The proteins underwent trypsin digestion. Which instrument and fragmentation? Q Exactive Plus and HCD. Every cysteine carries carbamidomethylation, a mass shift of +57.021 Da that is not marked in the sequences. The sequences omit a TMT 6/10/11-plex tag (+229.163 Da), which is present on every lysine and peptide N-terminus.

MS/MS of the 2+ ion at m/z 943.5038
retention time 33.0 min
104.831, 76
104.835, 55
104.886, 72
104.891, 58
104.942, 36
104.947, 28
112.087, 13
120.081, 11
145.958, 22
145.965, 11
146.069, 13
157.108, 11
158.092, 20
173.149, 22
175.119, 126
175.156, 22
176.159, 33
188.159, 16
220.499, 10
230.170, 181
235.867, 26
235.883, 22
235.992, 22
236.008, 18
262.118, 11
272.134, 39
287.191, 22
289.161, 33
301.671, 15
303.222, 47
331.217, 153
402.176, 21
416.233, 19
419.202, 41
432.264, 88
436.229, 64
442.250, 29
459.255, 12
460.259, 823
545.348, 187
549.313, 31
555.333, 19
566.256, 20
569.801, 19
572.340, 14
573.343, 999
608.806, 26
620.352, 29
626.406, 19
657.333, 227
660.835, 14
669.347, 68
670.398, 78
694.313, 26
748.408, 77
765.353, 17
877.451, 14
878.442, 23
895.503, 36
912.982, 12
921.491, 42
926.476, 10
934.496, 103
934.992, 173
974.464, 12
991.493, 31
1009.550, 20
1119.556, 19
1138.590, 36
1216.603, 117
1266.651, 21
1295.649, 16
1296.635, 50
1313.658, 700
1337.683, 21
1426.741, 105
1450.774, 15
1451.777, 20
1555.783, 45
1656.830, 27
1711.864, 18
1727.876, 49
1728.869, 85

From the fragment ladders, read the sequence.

Precursor m/z 943.5038, charge 2+, neutral mass 1884.993 Da.

The y ions, taken from the C-terminus, build up from water plus a proton (19.018):
y1 175.119: +156.101 = R
y2 289.161: +114.042 = N
y3 436.229: +147.068 = F
y4 549.313: +113.084 = L/I
y5 620.352: +71.039 = A
y6 748.408: +128.056 = Q
y7 877.451: +129.043 = E
y8 991.493: +114.042 = N
y9 1119.556: +128.063 = Q
y10 1216.603: +97.047 = P
y11 1313.658: +97.055 = P
y12 1426.741: +113.083 = L/I
y13 1555.783: +129.042 = E
Intact peptide (MH+) less the final y ion: 330.22 = T with the terminal +229.16

The b series is read from the N-terminus and starts from a proton (1.007):
b1 331.217: +330.210 = T with the terminal +229.16
b2 460.259: +129.042 = E
b3 573.343: +113.084 = L/I
b4 670.398: +97.055 = P
b6 895.503: +225.105 = tentatively P + Q, order unknown
b7 1009.550: +114.047 = N
b8 1138.590: +129.040 = E
b9 1266.651: +128.061 = Q
b10 1337.683: +71.032 = A
b11 1450.774: +113.091 = L/I
Between the last b ion and the whole peptide (MH+ - H2O): 417.22 = a gap (residues unknown)

The matching peptide is TELPPQNEQAIFNR; 1884.990 Da is its calculated mass. These steps cannot tell L from I.

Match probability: 99%
Identified fragments: 112.09 Imm-R-NH3, 120.08 Imm-F, 157.11 y1-H2O, 158.09 y1-NH3, 175.12 y1, 230.17 tag ion, 262.12 FN internal, 272.13 y2-NH3, 289.16 y2, 303.22 a1, 331.22 b1, 419.20 y3-NH3, 432.26 a2, 436.23 y3, 442.25 b2-H2O, 460.26 b2, 545.35 a3, 549.31 y4, 555.33 b3-H2O, 566.26 PPQNE internal, 573.34 b3, 608.81 y10++, 620.35 y5, 657.33 y11++, 670.40 b4, 694.31 PPQNEQ internal, 748.41 y6, 877.45 y7, 895.50 b6, 934.50 parent-H2O++, 934.99 parent-NH3++, 974.46 y8-NH3, 991.49 y8, 1009.55 b7, 1119.56 y9, 1138.59 b8, 1216.60 y10, 1266.65 b9, 1295.65 y11-H2O, 1296.64 y11-NH3, 1313.66 y11, 1337.68 b10, 1426.74 y12, 1450.77 b11, 1451.78 b11 M+1, 1555.78 y13